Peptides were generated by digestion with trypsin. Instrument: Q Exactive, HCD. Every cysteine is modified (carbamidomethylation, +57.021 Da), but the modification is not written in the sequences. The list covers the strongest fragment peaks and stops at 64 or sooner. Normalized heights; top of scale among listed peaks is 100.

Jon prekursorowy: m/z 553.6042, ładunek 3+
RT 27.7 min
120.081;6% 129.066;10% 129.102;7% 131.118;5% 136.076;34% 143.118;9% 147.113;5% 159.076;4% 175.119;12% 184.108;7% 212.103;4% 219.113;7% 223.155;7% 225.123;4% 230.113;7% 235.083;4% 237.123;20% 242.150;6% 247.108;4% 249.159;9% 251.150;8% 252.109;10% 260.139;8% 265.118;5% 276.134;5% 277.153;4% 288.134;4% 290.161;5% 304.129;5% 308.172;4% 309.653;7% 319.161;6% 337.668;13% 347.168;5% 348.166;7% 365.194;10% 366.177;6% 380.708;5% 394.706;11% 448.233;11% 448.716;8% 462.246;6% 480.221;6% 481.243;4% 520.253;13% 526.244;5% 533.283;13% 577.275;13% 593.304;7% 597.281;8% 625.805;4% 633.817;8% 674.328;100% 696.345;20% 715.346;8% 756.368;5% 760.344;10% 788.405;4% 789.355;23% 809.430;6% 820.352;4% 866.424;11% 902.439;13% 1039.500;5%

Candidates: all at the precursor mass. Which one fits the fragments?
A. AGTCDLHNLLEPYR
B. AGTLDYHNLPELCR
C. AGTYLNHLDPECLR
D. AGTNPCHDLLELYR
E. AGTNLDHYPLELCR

Final answer: C, AGTYLNHLDPECLR.

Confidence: high
Annotated peaks:
674.328	y5
136.076	immonium Y
789.355	y6
237.123	internal-TY-28
902.439	y7
520.253	y8(2+)
337.668	y5(2+)
577.275	y4
175.119	y1
448.233	y3
252.109	internal-NH
365.194	internal-LNH
129.066	b2
249.159	internal-YL-28
597.281	b11-18(2+)
633.817	y10(2+)
251.150	internal-HL
715.346	y11(2+)
223.155	internal-HL-28
230.113	b3
480.221	internal-NHLD
366.177	internal-HLD
1039.500	y8
265.118	internal-TY
212.103	b3-18
247.108	internal-TY-18
277.153	internal-YL
159.076	internal-GT